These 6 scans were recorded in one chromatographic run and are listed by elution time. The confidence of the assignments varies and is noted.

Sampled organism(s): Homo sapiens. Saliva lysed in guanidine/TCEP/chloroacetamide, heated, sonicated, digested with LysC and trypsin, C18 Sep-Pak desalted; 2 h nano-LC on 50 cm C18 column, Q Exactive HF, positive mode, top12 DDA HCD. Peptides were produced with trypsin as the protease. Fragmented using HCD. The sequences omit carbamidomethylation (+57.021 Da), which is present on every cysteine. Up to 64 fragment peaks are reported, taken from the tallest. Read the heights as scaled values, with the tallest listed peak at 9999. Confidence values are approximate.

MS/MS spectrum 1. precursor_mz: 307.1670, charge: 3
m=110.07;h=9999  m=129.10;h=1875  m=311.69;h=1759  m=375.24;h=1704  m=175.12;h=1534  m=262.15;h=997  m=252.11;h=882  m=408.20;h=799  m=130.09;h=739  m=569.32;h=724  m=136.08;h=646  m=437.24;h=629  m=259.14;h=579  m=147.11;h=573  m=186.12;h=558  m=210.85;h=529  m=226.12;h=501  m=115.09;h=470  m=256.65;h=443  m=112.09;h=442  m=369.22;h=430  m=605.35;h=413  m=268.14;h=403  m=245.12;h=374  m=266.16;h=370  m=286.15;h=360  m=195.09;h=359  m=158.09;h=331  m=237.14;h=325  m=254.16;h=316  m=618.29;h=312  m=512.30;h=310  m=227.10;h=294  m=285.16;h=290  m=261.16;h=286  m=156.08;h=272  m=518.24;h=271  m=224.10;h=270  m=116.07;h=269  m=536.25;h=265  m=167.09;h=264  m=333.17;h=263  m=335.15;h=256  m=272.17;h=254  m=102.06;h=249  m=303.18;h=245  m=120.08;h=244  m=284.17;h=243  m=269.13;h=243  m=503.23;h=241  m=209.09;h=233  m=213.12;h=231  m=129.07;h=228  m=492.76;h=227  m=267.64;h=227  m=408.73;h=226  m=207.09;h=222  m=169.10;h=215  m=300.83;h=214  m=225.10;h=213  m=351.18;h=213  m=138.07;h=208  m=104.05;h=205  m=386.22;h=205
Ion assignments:
175.12 → y1
262.15 → y2
375.24 → y3
512.30 → y4
256.65 → y4++
569.32 → y5
285.16 → y5++
252.11 → b2
351.18 → b3
408.20 → b4
158.09 → y1-NH3
245.12 → y2-NH3
333.17 → b3-H2O
167.09 → internal GH-CO
195.09 → internal GH
110.07 → immonium H
112.09 → immonium R-NH3
Putative peptide: HNVGHLSR (99%)
Mods: none; Matched intensity: 52%; Observed mass: 918.479 Da

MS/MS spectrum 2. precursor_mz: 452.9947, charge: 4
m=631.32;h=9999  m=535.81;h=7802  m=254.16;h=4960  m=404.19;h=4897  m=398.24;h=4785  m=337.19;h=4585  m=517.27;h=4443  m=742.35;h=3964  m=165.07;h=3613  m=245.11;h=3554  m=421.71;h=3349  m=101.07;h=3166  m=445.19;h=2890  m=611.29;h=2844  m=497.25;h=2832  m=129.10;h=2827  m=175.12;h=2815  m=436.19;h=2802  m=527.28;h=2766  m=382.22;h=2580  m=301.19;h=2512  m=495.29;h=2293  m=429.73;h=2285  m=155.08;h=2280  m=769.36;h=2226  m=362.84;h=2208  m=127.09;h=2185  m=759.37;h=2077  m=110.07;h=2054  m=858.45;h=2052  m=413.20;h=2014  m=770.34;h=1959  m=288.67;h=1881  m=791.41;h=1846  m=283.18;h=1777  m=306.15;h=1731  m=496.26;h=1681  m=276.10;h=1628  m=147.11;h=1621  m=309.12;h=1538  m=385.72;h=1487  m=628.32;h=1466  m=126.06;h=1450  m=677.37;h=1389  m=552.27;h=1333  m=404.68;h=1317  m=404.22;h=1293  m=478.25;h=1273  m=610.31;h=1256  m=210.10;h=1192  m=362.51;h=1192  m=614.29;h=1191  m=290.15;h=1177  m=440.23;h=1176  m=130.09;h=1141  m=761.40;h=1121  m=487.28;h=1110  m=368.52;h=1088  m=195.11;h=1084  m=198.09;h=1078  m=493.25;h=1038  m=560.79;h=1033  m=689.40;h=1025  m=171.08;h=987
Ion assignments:
147.11 → y1
301.19 → y3
398.24 → y4
495.29 → y5
689.40 → y7
487.28 → y9++
535.81 → y10++
254.16 → b2
382.22 → b3
496.26 → b5
611.29 → b6
306.15 → b6++
560.79 → b10++
129.10 → y1-H2O
130.09 → y1-NH3
283.18 → y3-H2O
478.25 → b5-H2O
552.27 → b10-NH3++
101.07 → immonium Q
Putative peptide: RPQGGN(deam)QPQRPPPPPGK (60%); RPQ(deam)GGNQPQRPPPPPGK (30%); RPQGGNQ(deam)PQRPPPPPGK (5%)
Observed mass: 1807.950 Da

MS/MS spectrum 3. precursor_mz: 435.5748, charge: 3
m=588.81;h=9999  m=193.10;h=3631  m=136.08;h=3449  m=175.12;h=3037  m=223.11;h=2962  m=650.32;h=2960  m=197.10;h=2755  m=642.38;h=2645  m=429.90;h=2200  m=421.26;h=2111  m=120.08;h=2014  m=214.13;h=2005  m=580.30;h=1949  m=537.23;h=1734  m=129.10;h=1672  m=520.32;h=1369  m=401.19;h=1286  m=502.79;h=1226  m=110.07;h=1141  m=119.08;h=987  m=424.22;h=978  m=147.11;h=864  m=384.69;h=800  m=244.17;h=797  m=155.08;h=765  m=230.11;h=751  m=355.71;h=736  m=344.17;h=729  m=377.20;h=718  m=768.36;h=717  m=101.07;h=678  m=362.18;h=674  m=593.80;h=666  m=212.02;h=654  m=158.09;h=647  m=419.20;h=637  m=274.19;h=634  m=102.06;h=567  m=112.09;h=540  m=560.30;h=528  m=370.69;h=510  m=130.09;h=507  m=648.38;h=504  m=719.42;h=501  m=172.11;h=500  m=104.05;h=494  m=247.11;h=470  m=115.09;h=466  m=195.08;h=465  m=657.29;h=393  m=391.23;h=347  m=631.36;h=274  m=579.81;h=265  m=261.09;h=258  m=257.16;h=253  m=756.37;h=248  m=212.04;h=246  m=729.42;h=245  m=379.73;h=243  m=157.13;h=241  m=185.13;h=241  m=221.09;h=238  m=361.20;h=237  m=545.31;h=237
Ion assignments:
175.12 → y1
274.19 → y2
421.26 → y3
520.32 → y4
648.38 → y5
719.42 → y6
502.79 → y8++
560.30 → y9++
588.81 → y10++
158.09 → y1-NH3
257.16 → y2-NH3
631.36 → y5-NH3
579.81 → y10-H2O++
580.30 → y10-NH3++
768.36 → b7-NH3
384.69 → b7-NH3++
429.90 → prec-NH3+++
101.07 → immonium Q
102.06 → immonium E
112.09 → immonium R-NH3
120.08 → immonium F
Putative peptide: KGDREAQVFVR (99%)
Mods: none; Matched intensity: 42%; Observed mass: 1303.703 Da

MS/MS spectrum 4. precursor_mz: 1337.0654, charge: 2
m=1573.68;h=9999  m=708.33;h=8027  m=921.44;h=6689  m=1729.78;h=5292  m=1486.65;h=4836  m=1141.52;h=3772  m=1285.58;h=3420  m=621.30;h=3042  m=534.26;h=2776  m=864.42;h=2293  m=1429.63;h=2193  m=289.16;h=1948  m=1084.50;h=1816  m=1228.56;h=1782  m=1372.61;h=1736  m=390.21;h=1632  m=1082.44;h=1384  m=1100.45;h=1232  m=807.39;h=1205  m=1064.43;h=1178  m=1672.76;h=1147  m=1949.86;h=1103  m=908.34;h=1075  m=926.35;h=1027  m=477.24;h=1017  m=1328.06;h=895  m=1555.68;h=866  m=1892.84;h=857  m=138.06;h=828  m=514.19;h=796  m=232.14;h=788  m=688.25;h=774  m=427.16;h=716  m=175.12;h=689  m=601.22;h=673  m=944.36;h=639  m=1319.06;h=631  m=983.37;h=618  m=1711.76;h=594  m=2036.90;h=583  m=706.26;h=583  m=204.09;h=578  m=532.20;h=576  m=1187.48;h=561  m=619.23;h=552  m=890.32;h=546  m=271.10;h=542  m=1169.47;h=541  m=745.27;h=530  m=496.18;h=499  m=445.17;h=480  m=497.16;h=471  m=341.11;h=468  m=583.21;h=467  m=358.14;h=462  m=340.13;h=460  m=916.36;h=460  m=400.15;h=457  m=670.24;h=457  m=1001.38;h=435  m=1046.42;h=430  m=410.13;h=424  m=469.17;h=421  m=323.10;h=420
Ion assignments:
175.12 → y1
232.14 → y2
289.16 → y3
390.21 → y4
477.24 → y5
534.26 → y6
621.30 → y7
708.33 → y8
807.39 → y9
864.42 → y10
921.44 → y11
1084.50 → y12
1141.52 → y13
1228.56 → y14
1285.58 → y15
1372.61 → y16
1429.63 → y17
1486.65 → y18
1573.68 → y19
1672.76 → y20
1729.78 → y21
1892.84 → y22
1949.86 → y23
2036.90 → y24
944.36 → b11
1001.38 → b12
1100.45 → b13
1187.48 → b14
1555.68 → y19-H2O
1711.76 → y21-H2O
271.10 → b4-H2O
358.14 → b5-H2O
445.17 → b6-H2O
532.20 → b7-H2O
619.23 → b8-H2O
706.26 → b9-H2O
926.35 → b11-H2O
983.37 → b12-H2O
1082.44 → b13-H2O
1169.47 → b14-H2O
916.36 → a11
1328.06 → prec-H2O++
Putative peptide: GGSSSSSSSGYGVSGGSGSGYGGVSSGSTGGR (99%)
Mods: none; Matched intensity: 86%; Observed mass: 2672.116 Da

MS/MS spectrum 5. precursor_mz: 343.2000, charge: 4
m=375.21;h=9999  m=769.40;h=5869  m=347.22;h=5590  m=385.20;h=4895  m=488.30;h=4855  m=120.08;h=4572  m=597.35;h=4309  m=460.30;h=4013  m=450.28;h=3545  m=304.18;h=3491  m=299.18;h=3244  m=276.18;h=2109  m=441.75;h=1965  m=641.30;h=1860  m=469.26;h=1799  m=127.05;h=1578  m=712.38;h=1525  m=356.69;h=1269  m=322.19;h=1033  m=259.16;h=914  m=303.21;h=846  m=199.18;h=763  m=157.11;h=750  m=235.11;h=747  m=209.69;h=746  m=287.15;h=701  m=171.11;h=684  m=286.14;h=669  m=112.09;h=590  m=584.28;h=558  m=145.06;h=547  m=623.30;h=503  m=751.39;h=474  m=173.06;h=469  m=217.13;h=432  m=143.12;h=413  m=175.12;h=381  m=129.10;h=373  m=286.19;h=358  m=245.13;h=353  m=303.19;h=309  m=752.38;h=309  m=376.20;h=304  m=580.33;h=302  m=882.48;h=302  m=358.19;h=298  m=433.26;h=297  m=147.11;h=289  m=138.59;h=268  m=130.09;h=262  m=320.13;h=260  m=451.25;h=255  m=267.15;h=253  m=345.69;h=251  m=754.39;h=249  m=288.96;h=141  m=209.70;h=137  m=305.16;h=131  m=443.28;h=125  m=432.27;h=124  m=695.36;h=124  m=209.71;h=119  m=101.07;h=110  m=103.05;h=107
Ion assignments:
147.11 → y1
303.21 → y2
450.28 → y3
597.35 → y4
299.18 → y4++
712.38 → y5
356.69 → y5++
769.40 → y6
385.20 → y6++
882.48 → y7
441.75 → y7++
304.18 → b2
375.21 → b3
488.30 → b4
129.10 → y1-H2O
130.09 → y1-NH3
286.19 → y2-NH3
432.27 → y3-H2O
433.26 → y3-NH3
217.13 → y3-NH3++
580.33 → y4-NH3
695.36 → y5-NH3
751.39 → y6-H2O
752.38 → y6-NH3
376.20 → y6-H2O++
287.15 → b2-NH3
358.19 → b3-NH3
276.18 → a2
347.22 → a3
460.30 → a4
143.12 → internal LG-CO
145.06 → internal GD-CO
171.11 → internal LG
173.06 → internal GD
286.14 → internal LGD
320.13 → internal GDF
451.25 → internal FFR
112.09 → immonium R-NH3
120.08 → immonium F
Putative peptide: RFALLGDFFRK (99%)
Mods: none; Matched intensity: 83%; Observed mass: 1368.771 Da

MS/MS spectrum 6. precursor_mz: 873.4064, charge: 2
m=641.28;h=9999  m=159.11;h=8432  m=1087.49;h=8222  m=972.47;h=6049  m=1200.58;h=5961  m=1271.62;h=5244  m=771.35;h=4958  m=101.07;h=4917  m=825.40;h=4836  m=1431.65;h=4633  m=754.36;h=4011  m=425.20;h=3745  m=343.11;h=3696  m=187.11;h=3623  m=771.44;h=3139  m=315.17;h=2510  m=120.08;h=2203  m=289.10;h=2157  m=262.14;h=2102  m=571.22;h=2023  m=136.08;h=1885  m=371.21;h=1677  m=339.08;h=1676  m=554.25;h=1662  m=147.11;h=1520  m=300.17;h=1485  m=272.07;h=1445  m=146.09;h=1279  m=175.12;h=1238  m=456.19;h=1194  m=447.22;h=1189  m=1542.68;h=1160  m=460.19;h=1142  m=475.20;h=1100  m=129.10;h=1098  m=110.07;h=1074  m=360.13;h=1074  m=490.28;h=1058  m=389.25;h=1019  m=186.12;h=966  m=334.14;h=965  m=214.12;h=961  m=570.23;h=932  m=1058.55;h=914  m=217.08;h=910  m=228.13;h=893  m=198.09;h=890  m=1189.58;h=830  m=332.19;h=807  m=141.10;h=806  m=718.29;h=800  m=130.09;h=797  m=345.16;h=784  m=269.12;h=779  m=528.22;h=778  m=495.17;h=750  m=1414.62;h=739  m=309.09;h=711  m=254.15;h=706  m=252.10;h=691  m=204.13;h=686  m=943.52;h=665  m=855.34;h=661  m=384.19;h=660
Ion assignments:
147.11 → y1
262.14 → y2
425.20 → y3
554.25 → y4
641.28 → y5
754.36 → y6
825.40 → y7
972.47 → y8
1087.49 → y9
1200.58 → y10
1271.62 → y11
1431.65 → y12
187.11 → b2
315.17 → b3
475.20 → b4
129.10 → y1-H2O
130.09 → y1-NH3
1414.62 → y12-NH3
1542.68 → y13-NH3
771.35 → y13-H2O++
528.22 → b5-H2O
159.11 → a2
217.08 → internal SE
228.13 → internal VQ
289.10 → internal QC
332.19 → internal FAI
334.14 → internal DFA
345.16 → internal CAL
360.13 → internal QCA
447.22 → internal ALDF
460.19 → internal CALD
495.17 → internal SEYN(deam)
101.07 → immonium Q
120.08 → immonium F
136.08 → immonium Y
Putative peptide: SVQCALDFAISEYN(deam)K (99%)
Mods: deamidation on N14; Matched intensity: 75%; Observed mass: 1744.798 Da